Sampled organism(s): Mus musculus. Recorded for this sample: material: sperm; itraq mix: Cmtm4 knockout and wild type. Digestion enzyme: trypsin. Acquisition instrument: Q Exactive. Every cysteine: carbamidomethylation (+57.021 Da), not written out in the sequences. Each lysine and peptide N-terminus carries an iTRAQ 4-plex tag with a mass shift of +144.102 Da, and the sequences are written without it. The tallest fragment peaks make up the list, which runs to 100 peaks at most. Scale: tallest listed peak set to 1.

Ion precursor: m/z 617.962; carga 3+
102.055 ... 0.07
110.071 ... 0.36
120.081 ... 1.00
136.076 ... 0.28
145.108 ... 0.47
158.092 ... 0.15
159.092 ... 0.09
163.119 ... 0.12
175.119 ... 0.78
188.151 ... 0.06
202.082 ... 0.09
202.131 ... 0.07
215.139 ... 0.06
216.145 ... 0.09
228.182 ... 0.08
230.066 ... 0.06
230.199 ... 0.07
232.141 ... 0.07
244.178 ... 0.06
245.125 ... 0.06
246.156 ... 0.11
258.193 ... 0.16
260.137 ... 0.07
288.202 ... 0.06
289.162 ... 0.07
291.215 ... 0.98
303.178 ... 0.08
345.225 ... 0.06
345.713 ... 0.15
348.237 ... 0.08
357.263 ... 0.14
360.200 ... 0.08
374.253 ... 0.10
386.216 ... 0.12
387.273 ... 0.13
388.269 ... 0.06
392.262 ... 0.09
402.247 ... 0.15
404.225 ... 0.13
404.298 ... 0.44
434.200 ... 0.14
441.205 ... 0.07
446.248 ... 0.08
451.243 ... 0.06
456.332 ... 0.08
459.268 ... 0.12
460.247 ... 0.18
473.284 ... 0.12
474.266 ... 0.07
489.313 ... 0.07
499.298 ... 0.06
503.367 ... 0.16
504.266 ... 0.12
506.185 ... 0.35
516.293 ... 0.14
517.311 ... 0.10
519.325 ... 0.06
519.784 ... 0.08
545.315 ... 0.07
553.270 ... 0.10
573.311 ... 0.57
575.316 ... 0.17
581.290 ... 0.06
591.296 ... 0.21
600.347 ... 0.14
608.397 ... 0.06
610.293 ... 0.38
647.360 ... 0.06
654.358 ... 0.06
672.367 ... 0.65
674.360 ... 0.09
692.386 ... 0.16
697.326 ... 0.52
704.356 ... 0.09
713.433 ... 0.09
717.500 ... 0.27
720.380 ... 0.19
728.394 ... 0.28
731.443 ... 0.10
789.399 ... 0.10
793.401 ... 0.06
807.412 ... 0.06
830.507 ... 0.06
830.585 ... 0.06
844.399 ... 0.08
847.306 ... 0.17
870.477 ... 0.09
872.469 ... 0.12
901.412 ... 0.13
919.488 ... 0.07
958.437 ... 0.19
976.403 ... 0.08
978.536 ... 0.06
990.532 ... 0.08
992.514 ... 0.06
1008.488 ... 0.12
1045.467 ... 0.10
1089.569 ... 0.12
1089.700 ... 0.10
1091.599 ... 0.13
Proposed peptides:
#1 GSLGGGFSSGGFSGGSFSR, probability 99%
Mods: only the fixed ones
Theoretical neutral mass: 1850.8669 Da
Intensity explained: 38%
Bonds covered: 15 of 18
Taxon: Homo sapiens
Labelled peaks: imm F (120.08), whole tag (145.11), y1-NH3 (158.09), y1 (175.12), int(SGG) (202.08), b1 (202.13), y2-NH3 (245.13), b2 (289.16), a3 (374.25), b3 (402.25), b4 (459.27), b5 (516.29), a6 (545.32), y5 (553.27), b6 (573.31), y6 (610.29), a7 (692.39), y7 (697.33), b7 (720.38), b8-H2O (789.40), b8 (807.41), y8 (844.40), y9 (901.41), y10 (958.44), b11 (1008.49), y11 (1045.47)